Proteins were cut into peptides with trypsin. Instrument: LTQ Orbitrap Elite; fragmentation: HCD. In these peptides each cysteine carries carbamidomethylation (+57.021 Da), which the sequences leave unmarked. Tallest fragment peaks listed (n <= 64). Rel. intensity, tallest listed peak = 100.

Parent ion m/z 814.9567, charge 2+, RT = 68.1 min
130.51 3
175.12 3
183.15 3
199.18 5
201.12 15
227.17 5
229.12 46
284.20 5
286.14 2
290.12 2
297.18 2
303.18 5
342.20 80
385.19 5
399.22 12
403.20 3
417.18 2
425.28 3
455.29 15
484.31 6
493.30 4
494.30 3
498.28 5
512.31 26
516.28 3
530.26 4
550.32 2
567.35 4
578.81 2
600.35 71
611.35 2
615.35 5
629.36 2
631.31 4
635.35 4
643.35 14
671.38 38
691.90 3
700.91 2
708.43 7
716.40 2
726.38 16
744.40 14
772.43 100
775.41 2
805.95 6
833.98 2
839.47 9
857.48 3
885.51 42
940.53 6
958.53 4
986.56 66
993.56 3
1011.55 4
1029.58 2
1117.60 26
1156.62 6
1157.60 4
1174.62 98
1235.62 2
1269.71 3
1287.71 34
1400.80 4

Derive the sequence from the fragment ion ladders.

The precursor ion at m/z 814.9567 carries charge 2+, so its neutral mass is 1627.899 Da.

From the C-terminus, the y series, with water plus one proton (19.018) as its origin:
y1 175.12: +156.10 = R
y2 303.18: +128.06 = Q
y? 600.35: +297.17 = an unresolved gap
y? 671.38: +71.03 = A
y? 772.43: +101.05 = T
y? 885.51: +113.08 = L/I
y? 986.56: +101.05 = T
y? 1117.60: +131.04 = M
y? 1174.62: +57.02 = G
y? 1287.71: +113.09 = L/I
y? 1400.80: +113.09 = L/I
From the final y ion to the whole peptide (MH+): 228.11 = a gap that may be D + L/I, or E + V, or M + P (this step gives no order)

Reading the b ions from the N-terminus, with a proton (1.007) as the start:
b2 229.12: +228.11 = a gap that may be D + L/I, or E + V, or M + P (this step gives no order)
b3 342.20: +113.08 = L/I
b4 455.29: +113.09 = L/I
b5 512.31: +57.02 = G
b6 643.35: +131.04 = M
b7 744.40: +101.05 = T
b8 857.48: +113.08 = L/I
b9 958.53: +101.05 = T

Together the steps give [228.11]LLGMTLTA[297.17]QR, with each open stretch written as its mass. Any L could be I.

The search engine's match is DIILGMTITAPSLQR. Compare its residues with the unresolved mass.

228.11 = DI (calculated 228.111)
297.17 = PSL (calculated 297.169)
Total: 1627.897 Da calculated, 1627.899 Da from the precursor.

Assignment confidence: 0.99
Assigned peaks:
m/z 175.12: y1
m/z 199.18: internal II-CO
m/z 201.12: a2
m/z 227.17: internal II
m/z 229.12: b2
m/z 284.20: internal ILG
m/z 290.12: internal GMT
m/z 303.18: y2
m/z 342.20: b3
m/z 403.20: internal LGMT
m/z 455.29: b4
m/z 484.31: a5
m/z 494.30: b5-H2O
m/z 512.31: b5
m/z 578.81: y11-H2O++
m/z 600.35: y5
m/z 615.35: a6
m/z 635.35: y12-H2O++
m/z 643.35: b6
m/z 671.38: y6
m/z 691.90: y13-H2O++
m/z 700.91: y13++
m/z 716.40: a7
m/z 726.38: b7-H2O
m/z 744.40: b7
m/z 772.43: y7
m/z 805.95: precursor-H2O++
m/z 839.47: b8-H2O
m/z 857.48: b8
m/z 885.51: y8
m/z 958.53: b9
m/z 986.56: y9
m/z 1011.55: b10-H2O
m/z 1117.60: y10
m/z 1156.62: y11-H2O
m/z 1157.60: y11-NH3
m/z 1174.62: y11
m/z 1269.71: y12-H2O
m/z 1287.71: y12
m/z 1400.80: y13